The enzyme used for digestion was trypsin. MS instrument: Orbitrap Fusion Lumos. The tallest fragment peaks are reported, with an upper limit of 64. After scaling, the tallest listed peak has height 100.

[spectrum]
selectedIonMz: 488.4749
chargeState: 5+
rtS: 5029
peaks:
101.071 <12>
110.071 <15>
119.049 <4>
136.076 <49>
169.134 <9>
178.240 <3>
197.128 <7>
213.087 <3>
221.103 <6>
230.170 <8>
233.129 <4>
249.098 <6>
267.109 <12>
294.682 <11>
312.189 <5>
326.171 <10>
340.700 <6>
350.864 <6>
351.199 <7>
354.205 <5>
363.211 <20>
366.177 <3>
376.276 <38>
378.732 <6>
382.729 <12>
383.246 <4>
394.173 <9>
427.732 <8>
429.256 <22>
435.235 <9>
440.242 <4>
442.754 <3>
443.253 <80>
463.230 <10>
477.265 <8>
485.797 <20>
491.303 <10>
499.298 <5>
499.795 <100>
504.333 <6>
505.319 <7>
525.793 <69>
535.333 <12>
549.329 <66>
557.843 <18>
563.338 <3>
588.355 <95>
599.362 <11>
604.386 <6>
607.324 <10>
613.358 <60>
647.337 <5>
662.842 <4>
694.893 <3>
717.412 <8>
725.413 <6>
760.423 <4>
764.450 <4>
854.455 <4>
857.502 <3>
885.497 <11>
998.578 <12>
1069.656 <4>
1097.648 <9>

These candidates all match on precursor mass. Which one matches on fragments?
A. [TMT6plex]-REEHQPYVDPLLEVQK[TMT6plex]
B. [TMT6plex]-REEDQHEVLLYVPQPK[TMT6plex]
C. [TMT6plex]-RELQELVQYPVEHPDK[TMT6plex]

Option C, [TMT6plex]-RELQELVQYPVEHPDK[TMT6plex].

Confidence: firm
Ion assignments:
| m/z | ion |
|---|---|
| 101.07 | Q immonium |
| 110.07 | H immonium |
| 136.08 | Y immonium |
| 169.13 | PV-CO internal |
| 197.13 | PV internal |
| 213.09 | PD internal |
| 230.17 | tag ion |
| 249.10 | EH-H2O internal |
| 267.11 | EH internal |
| 294.68 | y3++ |
| 326.17 | PVE internal |
| 350.86 | y7+++ |
| 351.20 | y7+++ M+1 |
| 354.21 | y4-H2O++ |
| 363.21 | y4++ |
| 366.18 | VEH internal |
| 376.28 | y1 |
| 378.73 | b4++ |
| 427.73 | y5++ |
| 443.25 | b5++ |
| 463.23 | PVEH internal |
| 477.27 | y6++ |
| 491.30 | y2 |
| 499.80 | b6++ |
| 525.79 | y7++ |
| 549.33 | b7++ |
| 588.36 | y3 |
| 607.32 | y8++ |
| 613.36 | b8++ |
| 662.84 | y9-NH3++ |
| 694.89 | b9++ |
| 725.41 | y4 |
| 854.46 | y5 |
| 857.50 | a5 |
| 885.50 | b5 |
| 998.58 | b6 |
| 1069.66 | a7 |
| 1097.65 | b7 |